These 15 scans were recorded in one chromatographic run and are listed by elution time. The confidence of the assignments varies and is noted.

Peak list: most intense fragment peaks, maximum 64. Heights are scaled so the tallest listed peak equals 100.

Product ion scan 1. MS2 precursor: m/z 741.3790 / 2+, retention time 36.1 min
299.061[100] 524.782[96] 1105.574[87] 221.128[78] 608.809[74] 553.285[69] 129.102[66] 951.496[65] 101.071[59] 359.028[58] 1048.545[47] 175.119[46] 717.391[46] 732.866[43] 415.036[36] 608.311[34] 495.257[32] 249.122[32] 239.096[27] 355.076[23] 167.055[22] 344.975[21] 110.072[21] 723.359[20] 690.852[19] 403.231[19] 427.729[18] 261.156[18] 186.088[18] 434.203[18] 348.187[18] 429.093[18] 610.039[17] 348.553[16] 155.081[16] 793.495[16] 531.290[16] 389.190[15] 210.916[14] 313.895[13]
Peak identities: none made
Interpretation: not identified

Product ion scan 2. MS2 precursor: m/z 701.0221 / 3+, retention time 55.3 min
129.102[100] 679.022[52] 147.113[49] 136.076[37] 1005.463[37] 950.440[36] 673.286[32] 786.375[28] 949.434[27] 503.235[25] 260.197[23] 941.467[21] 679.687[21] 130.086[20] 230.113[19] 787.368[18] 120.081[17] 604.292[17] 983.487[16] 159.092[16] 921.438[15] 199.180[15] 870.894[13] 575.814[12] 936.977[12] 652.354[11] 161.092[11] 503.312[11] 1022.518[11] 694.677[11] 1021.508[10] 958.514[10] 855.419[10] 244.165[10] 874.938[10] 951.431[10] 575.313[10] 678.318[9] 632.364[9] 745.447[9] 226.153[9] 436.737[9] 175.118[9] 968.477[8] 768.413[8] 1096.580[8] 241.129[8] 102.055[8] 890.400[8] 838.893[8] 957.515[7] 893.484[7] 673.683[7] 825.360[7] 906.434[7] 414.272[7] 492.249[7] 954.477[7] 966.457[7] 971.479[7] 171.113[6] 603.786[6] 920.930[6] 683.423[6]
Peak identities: y1 at 147.113 | y2 at 260.197 | y5 at 503.312 | y6 at 632.364 | y7 at 745.447 | y9 at 1021.508 | y10²⁺ at 575.313 | b6 at 673.286 | b7 at 786.375 | b8 at 949.434 | b10²⁺ at 603.786 | y1-H2O at 129.102 | y1-NH3 at 130.086 | b2-NH3 at 241.129 | a8 at 921.438 | Imm-E at 102.055 | Imm-Y at 136.076 | y10²⁺ 13C at 575.814 | b10²⁺ 13C at 604.292 | b8 13C at 950.440 | y9 13C at 1022.518
Interpretation: TREGNDLYKEM(ox)IESGVIK selected as M+3
How sure: 0.99
Intensity explained: 48%; Protein's organism: Marchantia polymorpha

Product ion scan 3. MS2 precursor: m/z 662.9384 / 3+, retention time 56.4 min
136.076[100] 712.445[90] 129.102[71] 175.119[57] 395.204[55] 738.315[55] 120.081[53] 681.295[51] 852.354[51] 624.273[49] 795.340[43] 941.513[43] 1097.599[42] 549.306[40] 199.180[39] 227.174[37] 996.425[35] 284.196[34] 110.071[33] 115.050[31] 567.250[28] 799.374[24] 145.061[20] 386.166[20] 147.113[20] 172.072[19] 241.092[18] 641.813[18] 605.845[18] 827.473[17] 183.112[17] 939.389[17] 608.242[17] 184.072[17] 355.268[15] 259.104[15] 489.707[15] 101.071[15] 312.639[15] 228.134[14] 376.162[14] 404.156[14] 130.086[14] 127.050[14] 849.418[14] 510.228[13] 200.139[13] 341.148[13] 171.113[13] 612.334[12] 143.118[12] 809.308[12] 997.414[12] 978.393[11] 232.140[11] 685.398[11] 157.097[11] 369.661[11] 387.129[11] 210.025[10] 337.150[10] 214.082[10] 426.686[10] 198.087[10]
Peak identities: y1 at 175.119 | y2 at 232.140 | y3 at 395.204 | y4 at 510.228 | y5 at 567.250 | y6 at 624.273 | y6²⁺ at 312.639 | y7 at 681.295 | y7²⁺ at 341.148 | y8 at 738.315 | y8²⁺ at 369.661 | y9 at 795.340 | y10 at 852.354 | y10²⁺ at 426.686 | y11 at 939.389 | y12 at 996.425 | b2 at 115.050 | b3 at 172.072 | b4 at 259.104 | y12-H2O at 978.393 | y12-H2O²⁺ at 489.707 | b4-H2O at 241.092 | b5-H2O at 404.156 | b7-H2O at 608.242 | int. GS-H2O at 127.050 | int. GS at 145.061 | Imm-F at 120.081 | Imm-Y at 136.076
Interpretation: GGGSYGFGSGYGSGGGGGGDYGR selected as M+1
How sure: 0.99
Intensity explained: 51%

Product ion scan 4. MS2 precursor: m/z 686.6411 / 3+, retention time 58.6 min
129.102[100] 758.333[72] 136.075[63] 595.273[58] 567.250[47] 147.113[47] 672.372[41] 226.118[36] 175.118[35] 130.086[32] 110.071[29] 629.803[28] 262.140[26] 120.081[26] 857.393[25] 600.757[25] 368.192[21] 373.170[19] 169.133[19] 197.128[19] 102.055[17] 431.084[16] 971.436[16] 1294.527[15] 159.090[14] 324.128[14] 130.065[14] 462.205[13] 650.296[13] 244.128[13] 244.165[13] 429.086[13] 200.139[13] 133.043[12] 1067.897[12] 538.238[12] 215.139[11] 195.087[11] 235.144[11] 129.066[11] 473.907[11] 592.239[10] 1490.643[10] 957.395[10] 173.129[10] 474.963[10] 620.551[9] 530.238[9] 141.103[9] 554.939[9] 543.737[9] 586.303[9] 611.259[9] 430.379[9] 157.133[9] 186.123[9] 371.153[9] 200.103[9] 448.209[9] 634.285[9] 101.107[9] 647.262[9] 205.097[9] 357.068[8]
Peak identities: y1 at 147.113 | y2 at 262.140 | y5 at 595.273 | y6 at 758.333 | y7 at 857.393 | y8 at 971.436 | y10 at 1294.527 | y12 at 1490.643 | b2 at 244.128 | b3 at 373.170 | b5 at 567.250 | b8²⁺ at 462.205 | b9²⁺ at 543.737 | b10²⁺ at 600.757 | b11²⁺ at 650.296 | y1-H2O at 129.102 | y1-NH3 at 130.086 | y6-NH3²⁺ at 371.153 | b2-H2O at 226.118 | b10-NH3²⁺ at 592.239 | int. PV-CO at 169.133 | int. GH at 195.087 | int. PV at 197.128 | int. GF at 205.097 | int. EGH at 324.128 | Imm-K at 101.107 | Imm-E at 102.055 | Imm-H at 110.071 | Imm-F at 120.081 | Imm-C(cam) at 133.043 | Imm-Y at 136.075
Interpretation: DKEGHPVC(cam)YNVYGFEDK selected as M+1
How sure: 0.99
Intensity explained: 66%

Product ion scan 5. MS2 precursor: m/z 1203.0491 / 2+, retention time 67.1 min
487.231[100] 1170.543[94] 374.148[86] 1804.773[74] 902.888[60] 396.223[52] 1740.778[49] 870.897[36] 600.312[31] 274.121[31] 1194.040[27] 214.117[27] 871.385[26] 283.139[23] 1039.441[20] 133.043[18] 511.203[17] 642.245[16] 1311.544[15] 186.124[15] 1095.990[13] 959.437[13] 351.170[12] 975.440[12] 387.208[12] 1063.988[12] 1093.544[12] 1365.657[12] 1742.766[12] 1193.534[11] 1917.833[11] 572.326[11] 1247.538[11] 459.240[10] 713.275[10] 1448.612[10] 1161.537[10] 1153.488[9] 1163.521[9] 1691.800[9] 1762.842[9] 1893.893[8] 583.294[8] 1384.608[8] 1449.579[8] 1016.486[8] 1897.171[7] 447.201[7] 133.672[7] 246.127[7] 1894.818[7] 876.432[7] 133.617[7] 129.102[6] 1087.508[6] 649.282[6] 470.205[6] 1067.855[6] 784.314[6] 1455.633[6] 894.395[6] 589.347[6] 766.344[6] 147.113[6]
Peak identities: y1 at 147.113 | y3 at 351.170 | y4 at 511.203 | y5 at 642.245 | y6 at 713.275 | y7 at 784.314 | y10 at 1039.441 | y11 at 1153.488 | y13 at 1311.544 | y14 at 1448.612 | y18 at 1804.773 | y18²⁺ at 902.888 | y19 at 1917.833 | y19²⁺ at 959.437 | y21²⁺ at 1095.990 | b2 at 214.117 | b3 at 374.148 | b4 at 487.231 | b5 at 600.312 | b10 at 1093.544 | b13 at 1365.657 | b17 at 1691.800 | b18 at 1762.842 | b19 at 1893.893 | y1-H2O at 129.102 | y4-CH4SO at 447.201 | y6-CH4SO at 649.282 | y10-CH4SO at 975.440 | y14-CH4SO at 1384.608 | y18-CH4SO at 1740.778 | y18-CH4SO²⁺ at 870.897 | y18-NH3²⁺ at 894.395 | y21-CH4SO²⁺ at 1063.988 | b4-NH3 at 470.205 | b5-NH3 at 583.294 | a2 at 186.124 | a4 at 459.240 | a5 at 572.326 | precursor-CH4SO²⁺ at 1170.543 | precursor-H2O²⁺ at 1193.534 | precursor-NH3²⁺ at 1194.040 | int. C(cam)I-CO at 246.127 | int. C(cam)I at 274.121 | int. NPA at 283.139 | int. C(cam)II at 387.208 | Imm-C(cam) at 133.043
Interpretation: NVC(cam)IIPTSAHGTNPASAAMC(cam)GM(ox)K selected as M+1
How sure: 0.99
Intensity explained: 84%; Protein's organism: Marchantia polymorpha

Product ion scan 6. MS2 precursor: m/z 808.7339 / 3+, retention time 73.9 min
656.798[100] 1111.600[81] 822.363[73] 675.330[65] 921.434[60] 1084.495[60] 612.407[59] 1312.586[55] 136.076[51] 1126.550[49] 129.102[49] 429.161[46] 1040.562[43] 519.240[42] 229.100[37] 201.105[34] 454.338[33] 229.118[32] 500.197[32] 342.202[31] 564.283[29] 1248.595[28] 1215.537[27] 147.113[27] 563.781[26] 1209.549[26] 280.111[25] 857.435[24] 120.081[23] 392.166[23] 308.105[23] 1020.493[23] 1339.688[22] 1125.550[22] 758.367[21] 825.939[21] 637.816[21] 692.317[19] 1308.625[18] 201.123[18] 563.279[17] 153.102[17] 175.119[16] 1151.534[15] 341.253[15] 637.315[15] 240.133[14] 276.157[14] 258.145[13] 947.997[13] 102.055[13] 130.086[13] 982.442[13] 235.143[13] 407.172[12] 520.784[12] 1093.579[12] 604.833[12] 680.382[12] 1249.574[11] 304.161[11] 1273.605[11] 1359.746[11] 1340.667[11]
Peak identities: y1 at 147.113 | y2 at 276.157 | y4 at 519.240 | y6 at 675.330 | y7 at 822.363 | y8 at 921.434 | y9 at 1084.495 | y10 at 1215.537 | y11 at 1312.586 | y11²⁺ at 656.798 | y12²⁺ at 692.317 | b3 at 341.253 | b4 at 454.338 | b6 at 612.407 | b10 at 1040.562 | b10²⁺ at 520.784 | b11 at 1111.600 | b12²⁺ at 604.833 | b13 at 1339.688 | y1-H2O at 129.102 | y1-NH3 at 130.086 | y2-H2O at 258.145 | y7-CH4SO at 758.367 | y8-CH4SO at 857.435 | y9-CH4SO at 1020.493 | y10-CH4SO at 1151.534 | y11-CH4SO at 1248.595 | b11-H2O at 1093.579 | int. PM-CO at 201.105 | int. IS at 201.123 | int. PM at 229.100 | int. PMY at 392.166 | int. PSED at 429.161 | int. PSEDA at 500.197 | Imm-E at 102.055 | Imm-Y at 136.076
Interpretation: KVIISAPSEDAPMYVM(ox)GVNEEK selected as M+1
How sure: 0.99
Intensity explained: 70%

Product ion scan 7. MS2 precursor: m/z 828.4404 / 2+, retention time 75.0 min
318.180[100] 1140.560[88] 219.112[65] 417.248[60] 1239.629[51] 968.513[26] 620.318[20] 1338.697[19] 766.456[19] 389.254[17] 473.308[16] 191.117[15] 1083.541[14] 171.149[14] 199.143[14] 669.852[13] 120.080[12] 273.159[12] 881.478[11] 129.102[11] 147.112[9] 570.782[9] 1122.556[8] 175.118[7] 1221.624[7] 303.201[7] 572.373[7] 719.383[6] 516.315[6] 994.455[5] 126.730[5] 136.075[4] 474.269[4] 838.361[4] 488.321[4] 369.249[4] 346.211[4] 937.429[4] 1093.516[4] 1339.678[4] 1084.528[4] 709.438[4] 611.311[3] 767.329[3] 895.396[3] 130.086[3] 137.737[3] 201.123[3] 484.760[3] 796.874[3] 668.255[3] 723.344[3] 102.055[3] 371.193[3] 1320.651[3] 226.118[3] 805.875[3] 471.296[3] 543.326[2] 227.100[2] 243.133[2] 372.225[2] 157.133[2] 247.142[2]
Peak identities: y1 at 147.112 | y3 at 303.201 | y5 at 473.308 | y6 at 572.373 | y7 at 709.438 | y8 at 766.456 | y9 at 881.478 | y10 at 968.513 | y10²⁺ at 484.760 | y11 at 1083.541 | y12 at 1140.560 | y12²⁺ at 570.782 | y13 at 1239.629 | y13²⁺ at 620.318 | y14 at 1338.697 | y14²⁺ at 669.852 | y15²⁺ at 719.383 | b2 at 219.112 | b3 at 318.180 | b4 at 417.248 | b5 at 516.315 | y1-H2O at 129.102 | y1-NH3 at 130.086 | y12-H2O at 1122.556 | y13-H2O at 1221.624 | y13-H2O²⁺ at 611.311 | a2 at 191.117 | a4 at 389.254 | a5 at 488.321 | int. VV-CO at 171.149 | int. VV at 199.143 | int. FV at 247.142 | int. FVV at 346.211 | int. VVGD at 371.193 | Imm-F at 120.080
Interpretation: AFVVVGDSN(deam)GHVGLGVK
How sure: 0.99
Intensity explained: 86%

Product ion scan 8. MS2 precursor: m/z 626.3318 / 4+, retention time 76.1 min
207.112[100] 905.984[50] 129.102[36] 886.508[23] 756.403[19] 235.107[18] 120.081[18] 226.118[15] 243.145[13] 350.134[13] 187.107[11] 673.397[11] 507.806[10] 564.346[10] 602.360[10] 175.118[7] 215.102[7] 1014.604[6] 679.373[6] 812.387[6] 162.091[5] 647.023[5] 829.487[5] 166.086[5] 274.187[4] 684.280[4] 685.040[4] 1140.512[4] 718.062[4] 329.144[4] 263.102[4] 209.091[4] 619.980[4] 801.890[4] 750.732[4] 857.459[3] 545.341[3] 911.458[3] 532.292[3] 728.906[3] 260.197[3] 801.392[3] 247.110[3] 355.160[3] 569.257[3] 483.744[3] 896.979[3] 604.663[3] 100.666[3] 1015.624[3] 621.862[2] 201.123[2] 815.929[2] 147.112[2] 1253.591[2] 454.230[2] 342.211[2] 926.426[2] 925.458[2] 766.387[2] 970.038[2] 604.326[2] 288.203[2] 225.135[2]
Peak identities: y1 at 175.118 | y2 at 288.203 | y5 at 545.341 | y6 at 602.360 | y7 at 673.397 | y9 at 829.487 | y10 at 886.508 | y11 at 1014.604 | y11²⁺ at 507.806 | y12²⁺ at 564.346 | y13²⁺ at 621.862 | y14²⁺ at 679.373 | y15²⁺ at 728.906 | y18²⁺ at 857.459 | y19²⁺ at 905.984 | y19³⁺ at 604.326 | y20²⁺ at 970.038 | y20³⁺ at 647.023 | y21³⁺ at 685.040 | y22³⁺ at 718.062 | y23³⁺ at 756.403 | b2 at 235.107 | b3 at 350.134 | y19-H2O²⁺ at 896.979 | a2 at 207.112 | int. DV-CO at 187.107 | int. SI at 201.123 | int. DV at 215.102 | int. PGA at 226.118 | int. NK at 243.145 | int. FD at 263.102 | int. DVN at 329.144 | int. VNK at 342.211 | int. PGAE at 355.160 | int. PGAEV at 454.230 | int. PGAEVD at 569.257 | Imm-F at 120.081 | y19³⁺ 13C at 604.663
Interpretation: SFDVNKPGAEVDDIKGGVAGGSILR selected as M+1
How sure: 0.99
Intensity explained: 78%

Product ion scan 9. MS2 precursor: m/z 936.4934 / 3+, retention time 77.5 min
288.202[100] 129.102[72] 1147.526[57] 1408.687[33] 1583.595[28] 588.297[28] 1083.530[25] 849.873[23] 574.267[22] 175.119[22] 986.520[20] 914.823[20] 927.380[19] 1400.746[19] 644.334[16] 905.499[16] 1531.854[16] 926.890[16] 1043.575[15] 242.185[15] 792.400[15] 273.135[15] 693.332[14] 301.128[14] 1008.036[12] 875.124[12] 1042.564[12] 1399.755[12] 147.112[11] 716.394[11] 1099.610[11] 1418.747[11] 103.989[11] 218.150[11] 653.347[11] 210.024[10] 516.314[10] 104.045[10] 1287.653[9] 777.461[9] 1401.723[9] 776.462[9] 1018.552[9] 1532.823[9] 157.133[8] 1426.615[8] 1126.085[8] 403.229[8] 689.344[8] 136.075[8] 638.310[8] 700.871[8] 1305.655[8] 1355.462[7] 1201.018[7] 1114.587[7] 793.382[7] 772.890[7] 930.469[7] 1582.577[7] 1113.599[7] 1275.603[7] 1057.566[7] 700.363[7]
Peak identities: y1 at 147.112 | y2 at 218.150 | y6 at 588.297 | y7 at 689.344 | y11 at 1147.526 | y11²⁺ at 574.267 | y12 at 1275.603 | y12²⁺ at 638.310 | y19²⁺ at 1008.036 | y20²⁺ at 1057.566 | y21²⁺ at 1126.085 | b6 at 693.332 | b7 at 792.400 | b8 at 905.499 | b9 at 1018.552 | b12 at 1305.655 | b12²⁺ at 653.347 | b13 at 1418.747 | b14 at 1531.854 | y1-H2O at 129.102 | y11-CH4SO at 1083.530 | b12-H2O at 1287.653 | b12-H2O²⁺ at 644.334 | b13-H2O at 1400.746 | b13-NH3 at 1401.723 | b13-H2O²⁺ at 700.871 | a2 at 157.133 | precursor-CH4SO³⁺ at 914.823 | precursor-NH3³⁺ at 930.469
Interpretation: ALNEQHVLLEGTLLKPN(deam)M(ox)VTPGSEAK selected as M+1
How sure: 0.90
Intensity explained: 47%; Protein's organism: Marchantia polymorpha

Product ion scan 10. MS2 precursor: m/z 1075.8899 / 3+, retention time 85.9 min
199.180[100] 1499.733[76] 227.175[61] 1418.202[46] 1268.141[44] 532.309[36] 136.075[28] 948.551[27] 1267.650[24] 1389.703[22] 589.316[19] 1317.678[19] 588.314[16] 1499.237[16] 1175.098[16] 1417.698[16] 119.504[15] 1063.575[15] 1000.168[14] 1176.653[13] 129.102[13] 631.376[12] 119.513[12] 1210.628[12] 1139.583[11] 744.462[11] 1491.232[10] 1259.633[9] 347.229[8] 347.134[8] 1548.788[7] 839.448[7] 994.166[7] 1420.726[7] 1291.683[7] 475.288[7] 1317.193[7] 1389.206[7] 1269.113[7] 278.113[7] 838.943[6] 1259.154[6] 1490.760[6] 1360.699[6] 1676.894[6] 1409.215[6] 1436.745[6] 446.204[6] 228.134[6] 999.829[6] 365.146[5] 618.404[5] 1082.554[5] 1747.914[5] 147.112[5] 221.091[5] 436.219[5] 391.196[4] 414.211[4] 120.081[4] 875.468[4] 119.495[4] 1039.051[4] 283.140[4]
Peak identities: y1 at 147.112 | y3 at 347.229 | y5 at 475.288 | y6 at 532.309 | y7 at 631.376 | y8 at 744.462 | y10 at 948.551 | y11 at 1063.575 | y12 at 1176.653 | y13 at 1291.683 | y14 at 1420.726 | y15 at 1548.788 | y16 at 1676.894 | y16²⁺ at 838.943 | y17 at 1747.914 | y20²⁺ at 1039.051 | y21²⁺ at 1082.554 | y22²⁺ at 1139.583 | y23²⁺ at 1175.098 | y24²⁺ at 1210.628 | y25²⁺ at 1267.650 | y26²⁺ at 1317.193 | y27²⁺ at 1360.699 | y28²⁺ at 1389.206 | y29²⁺ at 1417.698 | y30²⁺ at 1499.237 | y30³⁺ at 999.829 | b2 at 227.175 | b9 at 875.468 | y1-H2O at 129.102 | y29-NH3²⁺ at 1409.215 | a2 at 199.180 | int. YG at 221.091 | int. YGG at 278.113 | int. YGGS at 365.146 | int. IYGG at 391.196 | Imm-F at 120.081 | Imm-Y at 136.075 | y16²⁺ 13C at 839.448 | y30³⁺ 13C at 1000.168 | y25²⁺ 13C at 1268.141 | y28²⁺ 13C at 1389.703 | y29²⁺ 13C at 1418.202 | y30²⁺ 13C at 1499.733
Interpretation: IIYGGSVNAANSSELAKQEDIDGFLVGGASLK selected as M+2
How sure: 0.95
Intensity explained: 81%

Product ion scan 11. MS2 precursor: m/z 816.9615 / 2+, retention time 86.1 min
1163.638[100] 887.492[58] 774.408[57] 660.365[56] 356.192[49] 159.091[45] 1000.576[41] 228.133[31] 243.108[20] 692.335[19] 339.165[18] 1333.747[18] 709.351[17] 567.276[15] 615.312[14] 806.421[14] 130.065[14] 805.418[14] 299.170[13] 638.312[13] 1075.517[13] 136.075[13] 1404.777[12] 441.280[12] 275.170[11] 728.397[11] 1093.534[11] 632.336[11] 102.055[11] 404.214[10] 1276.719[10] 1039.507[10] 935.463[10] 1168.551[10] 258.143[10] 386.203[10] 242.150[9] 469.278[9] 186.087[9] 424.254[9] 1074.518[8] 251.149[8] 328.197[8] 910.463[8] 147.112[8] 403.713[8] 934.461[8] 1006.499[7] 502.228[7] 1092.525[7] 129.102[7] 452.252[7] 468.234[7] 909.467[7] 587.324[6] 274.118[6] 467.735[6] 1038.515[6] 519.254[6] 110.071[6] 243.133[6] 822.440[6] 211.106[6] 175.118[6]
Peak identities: y1 at 175.118 | y6 at 660.365 | y7 at 774.408 | y8 at 887.492 | y9 at 1000.576 | y10 at 1163.638 | y11 at 1276.719 | y12 at 1333.747 | y13 at 1404.777 | b2 at 228.133 | b3 at 299.170 | b4 at 356.192 | b5 at 469.278 | b6 at 632.336 | b2-NH3 at 211.106 | b4-NH3 at 339.165 | b5-NH3 at 452.252 | b6-NH3 at 615.312 | b7-NH3 at 728.397 | a4 at 328.197 | a5 at 441.280 | int. NA at 186.087 | int. AGI at 242.150 | int. NAG at 243.108 | Imm-Y at 136.075
Interpretation: INAGIYLLNPSTLSR selected as M+1
How sure: 0.98
Intensity explained: 60%; Protein's organism: Marchantia polymorpha

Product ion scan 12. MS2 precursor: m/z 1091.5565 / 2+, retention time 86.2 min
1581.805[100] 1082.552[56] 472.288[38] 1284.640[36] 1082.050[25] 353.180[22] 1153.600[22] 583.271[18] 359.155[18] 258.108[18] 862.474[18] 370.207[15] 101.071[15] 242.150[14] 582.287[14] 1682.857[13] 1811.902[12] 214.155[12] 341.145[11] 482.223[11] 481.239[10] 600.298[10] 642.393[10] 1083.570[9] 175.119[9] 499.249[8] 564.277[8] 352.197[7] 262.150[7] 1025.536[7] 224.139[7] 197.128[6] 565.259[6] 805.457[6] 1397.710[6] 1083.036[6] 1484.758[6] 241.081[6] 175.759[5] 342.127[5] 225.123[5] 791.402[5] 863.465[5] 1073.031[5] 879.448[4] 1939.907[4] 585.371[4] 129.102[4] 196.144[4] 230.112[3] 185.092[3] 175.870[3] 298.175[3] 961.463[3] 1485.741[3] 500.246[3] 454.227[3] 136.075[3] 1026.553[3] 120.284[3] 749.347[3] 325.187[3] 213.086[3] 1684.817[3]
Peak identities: y1 at 175.119 | y2 at 262.150 | y4 at 472.288 | y5 at 585.371 | y6 at 642.393 | y7 at 805.457 | y8 at 862.474 | y9 at 1025.536 | y10 at 1082.552 | y11 at 1153.600 | y12 at 1284.640 | y13 at 1397.710 | y14 at 1484.758 | y15 at 1581.805 | y15²⁺ at 791.402 | y16 at 1682.857 | y17 at 1811.902 | b2 at 242.150 | b3 at 370.207 | b4 at 499.249 | b5 at 600.298 | y18-H2O²⁺ at 961.463 | b2-H2O at 224.139 | b2-NH3 at 225.123 | b3-H2O at 352.197 | b3-NH3 at 353.180 | b4-H2O at 481.239 | b4-NH3 at 482.223 | b5-H2O at 582.287 | b5-NH3 at 583.271 | b8-H2O at 879.448 | a1 at 101.071 | a2 at 214.155 | precursor-H2O²⁺ at 1082.050 | int. PS at 185.092 | int. QE-CO at 230.112 | int. QE at 258.108 | int. PSI at 298.175 | int. QET-H2O at 341.145 | int. QET at 359.155 | Imm-Y at 136.075
Interpretation: QLQETPSIMAGYGYGLPISR selected as M+1
How sure: 0.99
Intensity explained: 86%; Protein's organism: Marchantia polymorpha

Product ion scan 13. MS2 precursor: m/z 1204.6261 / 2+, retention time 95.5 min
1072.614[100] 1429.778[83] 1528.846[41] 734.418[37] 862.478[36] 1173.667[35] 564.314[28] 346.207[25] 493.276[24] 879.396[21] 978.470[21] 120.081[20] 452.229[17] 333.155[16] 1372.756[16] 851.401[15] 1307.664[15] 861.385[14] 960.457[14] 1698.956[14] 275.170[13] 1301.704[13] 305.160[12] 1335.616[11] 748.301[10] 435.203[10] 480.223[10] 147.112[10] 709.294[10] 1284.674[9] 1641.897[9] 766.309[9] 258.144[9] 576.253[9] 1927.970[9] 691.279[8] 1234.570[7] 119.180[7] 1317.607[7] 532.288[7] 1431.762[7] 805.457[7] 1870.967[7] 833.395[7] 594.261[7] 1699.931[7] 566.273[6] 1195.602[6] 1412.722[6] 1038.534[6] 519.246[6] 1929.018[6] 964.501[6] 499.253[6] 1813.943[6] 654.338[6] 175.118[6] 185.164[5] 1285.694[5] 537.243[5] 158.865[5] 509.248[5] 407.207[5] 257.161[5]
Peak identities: y1 at 147.112 | y2 at 275.170 | y3 at 346.207 | y4 at 493.276 | y5 at 564.314 | y7 at 734.418 | y8 at 805.457 | y9 at 862.478 | y11 at 1072.614 | y12 at 1173.667 | y13 at 1301.704 | y14 at 1372.756 | y15 at 1429.778 | y16 at 1528.846 | y18 at 1698.956 | y21²⁺ at 964.501 | b4 at 333.155 | b5 at 480.223 | b6 at 537.243 | b7 at 594.261 | b8 at 709.294 | b9 at 766.309 | b10 at 879.396 | b11 at 978.470 | b14 at 1234.570 | b15 at 1335.616 | y2-H2O at 257.161 | y2-NH3 at 258.144 | y13-NH3 at 1284.674 | b7-H2O at 576.253 | b8-H2O at 691.279 | b9-H2O at 748.301 | b10-H2O at 861.385 | b11-H2O at 960.457 | b15-H2O at 1317.607 | a4 at 305.160 | a5 at 452.229 | a6 at 509.248 | a7 at 566.273 | a10 at 851.401 | precursor-NH3²⁺ at 1195.602 | Imm-F at 120.081
Interpretation: AGGFFGGN(deam)GIVGAQTPLGAGLAFAQK selected as M+1
How sure: 0.90
Intensity explained: 83%; Protein's organism: Marchantia polymorpha

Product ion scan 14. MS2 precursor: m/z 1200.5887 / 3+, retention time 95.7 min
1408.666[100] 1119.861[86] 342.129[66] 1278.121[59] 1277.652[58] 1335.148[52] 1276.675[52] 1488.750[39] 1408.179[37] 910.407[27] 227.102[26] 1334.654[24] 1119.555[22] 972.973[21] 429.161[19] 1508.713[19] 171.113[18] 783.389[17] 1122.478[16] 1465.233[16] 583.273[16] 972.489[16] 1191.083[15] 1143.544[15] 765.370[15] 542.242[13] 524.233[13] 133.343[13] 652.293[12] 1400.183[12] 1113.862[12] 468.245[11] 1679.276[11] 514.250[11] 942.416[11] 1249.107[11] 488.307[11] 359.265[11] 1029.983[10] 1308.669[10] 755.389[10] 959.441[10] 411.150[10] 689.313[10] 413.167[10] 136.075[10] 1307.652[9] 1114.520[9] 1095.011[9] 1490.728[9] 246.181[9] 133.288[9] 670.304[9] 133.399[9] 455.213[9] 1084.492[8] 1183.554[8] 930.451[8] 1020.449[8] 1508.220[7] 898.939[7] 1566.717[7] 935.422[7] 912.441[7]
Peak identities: y2 at 246.181 | y3 at 359.265 | y4 at 488.307 | y11 at 1276.675 | y13 at 1488.750 | y17²⁺ at 898.939 | y18²⁺ at 972.489 | y19²⁺ at 1029.983 | y23²⁺ at 1249.107 | y25²⁺ at 1334.654 | y26²⁺ at 1408.179 | y28²⁺ at 1508.220 | b2 at 171.113 | b5 at 468.245 | b6 at 583.273 | b7 at 670.304 | b8 at 783.389 | b9 at 930.451 | y22-NH3²⁺ at 1191.083 | b7-H2O at 652.293 | b8-H2O at 765.370 | b9-H2O at 912.441 | b11-NH3 at 1084.492 | b12-NH3 at 1183.554 | b22-H2O²⁺ at 1095.011 | a8 at 755.389 | int. PED at 342.129 | int. APED at 413.167 | int. PEDS at 429.161 | int. PLED at 455.213 | int. PEDSI at 542.242 | int. PEDSIF at 689.313 | Imm-Y at 136.075 | y25²⁺ 13C at 1335.148 | y28²⁺ 13C at 1508.713
Interpretation: LGAPEDSIFNGVPLEDFGGGHPDPNLTYAEELVK selected as M+2
How sure: 0.75
Other contenders: LGAPEDSIFN(deam)GVPLEDFGGGHPDPNLTYAEELVK selected as M+1, 0.10
A deamidated peptide is hard to tell from a heavier isotope of the unmodified one.
Protein's organism: Marchantia polymorpha

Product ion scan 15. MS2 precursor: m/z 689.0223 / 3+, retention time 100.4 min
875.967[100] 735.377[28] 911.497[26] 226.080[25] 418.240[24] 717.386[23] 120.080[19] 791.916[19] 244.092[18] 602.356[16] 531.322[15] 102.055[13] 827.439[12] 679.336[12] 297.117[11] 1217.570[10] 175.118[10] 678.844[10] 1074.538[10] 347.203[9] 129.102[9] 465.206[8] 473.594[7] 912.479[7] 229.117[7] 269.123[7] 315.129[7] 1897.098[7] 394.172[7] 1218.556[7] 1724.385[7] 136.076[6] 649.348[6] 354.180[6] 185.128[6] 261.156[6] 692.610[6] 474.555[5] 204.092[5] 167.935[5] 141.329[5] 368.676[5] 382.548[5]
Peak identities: y1 at 175.118 | y3 at 347.203 | y4 at 418.240 | y5 at 531.322 | y6 at 602.356 | y7 at 717.386 | y12²⁺ at 678.844 | y13²⁺ at 735.377 | y14²⁺ at 791.916 | y15²⁺ at 827.439 | y16²⁺ at 875.967 | b2 at 244.092 | b3 at 315.129 | b2-H2O at 226.080 | b3-H2O at 297.117 | b4-H2O at 394.172 | b5-H2O at 465.206 | b11-H2O at 1217.570 | b11-NH3 at 1218.556 | a1 at 102.055 | int. AI at 185.128 | int. ID at 229.117 | Imm-F at 120.080
Interpretation: ENAPAIIFIDEIDAIATAR plus a sodium ion in place of a proton (+21.982 Da), site not determined
How sure: 0.90
Protein's organism: Marchantia polymorpha

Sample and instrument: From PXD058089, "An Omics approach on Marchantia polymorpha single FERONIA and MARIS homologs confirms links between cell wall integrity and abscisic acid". Sample species: Marchantia polymorpha. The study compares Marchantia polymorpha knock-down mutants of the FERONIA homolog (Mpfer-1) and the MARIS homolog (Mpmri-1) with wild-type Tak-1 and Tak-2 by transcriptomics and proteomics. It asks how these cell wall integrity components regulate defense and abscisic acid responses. Recorded for this sample: run type: fraction series; material: thallus with rhizoids; pooled conditions: Tak-1, Tak-2, Mpfer-1, Mpmri-1; extract: strong cation exchange fractionation; fraction: SCX fraction 8. Digestion enzyme: trypsin. Spectra from Q Exactive Plus, fragmentation method HCD.